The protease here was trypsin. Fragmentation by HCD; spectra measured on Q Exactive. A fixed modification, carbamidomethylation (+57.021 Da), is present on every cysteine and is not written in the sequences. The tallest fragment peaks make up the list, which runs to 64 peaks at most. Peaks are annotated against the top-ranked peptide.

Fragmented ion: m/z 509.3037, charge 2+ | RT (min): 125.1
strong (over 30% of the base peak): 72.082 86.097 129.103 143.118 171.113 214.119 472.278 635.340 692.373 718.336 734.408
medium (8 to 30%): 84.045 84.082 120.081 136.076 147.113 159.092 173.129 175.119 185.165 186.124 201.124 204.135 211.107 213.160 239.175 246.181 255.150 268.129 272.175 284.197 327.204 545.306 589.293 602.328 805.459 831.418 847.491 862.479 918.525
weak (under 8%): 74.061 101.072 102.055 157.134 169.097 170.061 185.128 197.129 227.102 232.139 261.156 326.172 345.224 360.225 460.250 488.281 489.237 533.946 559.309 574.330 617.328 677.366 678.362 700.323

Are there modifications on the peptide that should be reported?
No reportable modification.

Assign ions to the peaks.
147.113	y1
246.181	y2
472.278	y4
635.340	y5
734.408	y6
847.491	y7
918.525	y8
171.113	b2
284.197	b3
129.103	y1-H2O
617.328	y5-H2O
143.118	a2
157.134	AL-CO internal
185.128	AL internal
185.165	LV-CO internal
213.160	LV internal
227.102	PE internal
326.172	PEV internal
489.237	VYPE internal
72.082	Imm-V
84.045	Imm-E-H2O
84.082	Imm-K-NH3
86.097	Imm-L/I
102.055	Imm-E
136.076	Imm-Y

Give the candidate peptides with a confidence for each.
VALVYPEVK (confidence 99%)

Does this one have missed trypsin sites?
No missed cleavages.

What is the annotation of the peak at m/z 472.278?
m/z 472.278 corresponds to y4, i.e. the last 4 residues (PEVK), charge 1+.